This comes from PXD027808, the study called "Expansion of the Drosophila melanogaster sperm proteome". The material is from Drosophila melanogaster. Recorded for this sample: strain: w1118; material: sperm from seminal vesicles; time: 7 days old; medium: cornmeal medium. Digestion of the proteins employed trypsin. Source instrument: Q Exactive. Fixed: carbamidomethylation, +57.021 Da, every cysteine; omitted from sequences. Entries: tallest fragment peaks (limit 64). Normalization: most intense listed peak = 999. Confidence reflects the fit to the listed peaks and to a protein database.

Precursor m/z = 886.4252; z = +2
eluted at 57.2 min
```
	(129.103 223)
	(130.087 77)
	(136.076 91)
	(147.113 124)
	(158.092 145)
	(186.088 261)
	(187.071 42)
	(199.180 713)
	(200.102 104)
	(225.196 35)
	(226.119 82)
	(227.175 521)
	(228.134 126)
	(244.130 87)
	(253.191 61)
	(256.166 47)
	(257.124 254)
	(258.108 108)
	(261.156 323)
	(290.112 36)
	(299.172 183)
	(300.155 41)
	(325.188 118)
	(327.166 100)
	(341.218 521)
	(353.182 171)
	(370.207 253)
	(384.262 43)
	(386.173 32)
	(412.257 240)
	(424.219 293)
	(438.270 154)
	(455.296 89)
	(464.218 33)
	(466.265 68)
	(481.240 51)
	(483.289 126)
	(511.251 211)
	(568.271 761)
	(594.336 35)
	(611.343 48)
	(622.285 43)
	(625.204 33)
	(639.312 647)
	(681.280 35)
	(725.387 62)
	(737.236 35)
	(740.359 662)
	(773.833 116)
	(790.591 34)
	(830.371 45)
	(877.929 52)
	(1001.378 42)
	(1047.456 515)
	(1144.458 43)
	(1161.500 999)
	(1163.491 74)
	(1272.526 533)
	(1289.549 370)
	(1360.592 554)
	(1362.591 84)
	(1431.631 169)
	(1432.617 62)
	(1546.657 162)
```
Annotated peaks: y1-H2O at 129.10, y1-NH3 at 130.09, immonium Y at 136.08, y1 at 147.11, internal NA-CO at 158.09, internal NA at 186.09, a2 at 199.18, internal AQ at 200.10, b2 at 227.18, internal LN at 228.13, y2-NH3 at 244.13, internal NAA at 257.12, y2 at 261.16, internal LNA at 299.17, b3 at 341.22, internal LNAA at 370.21, a4 at 384.26, b4 at 412.26, y3 at 424.22, a5 at 455.30, b5-NH3 at 466.27, b5 at 483.29, y4 at 511.25, y5 at 568.27, b6 at 611.34, y6-NH3 at 622.29, y6 at 639.31, b7 at 725.39, y7 at 740.36, y9 at 1047.46, y10-NH3 at 1144.46, y10 at 1161.50, y11-NH3 at 1272.53, y11 at 1289.55, y12 at 1360.59, y13 at 1431.63
Peptide candidates: {"LLNAAQNCFTAGSYNK": "99%"}
Calculated monoisotopic mass: 1770.8359 Da; Error: -0.0 ppm; Cleavages seen: 13 of 15; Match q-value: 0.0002; Organism: Drosophila melanogaster; Precursor neutral mass: 1770.836 Da; Order not fixed by the main ion series: C8-F9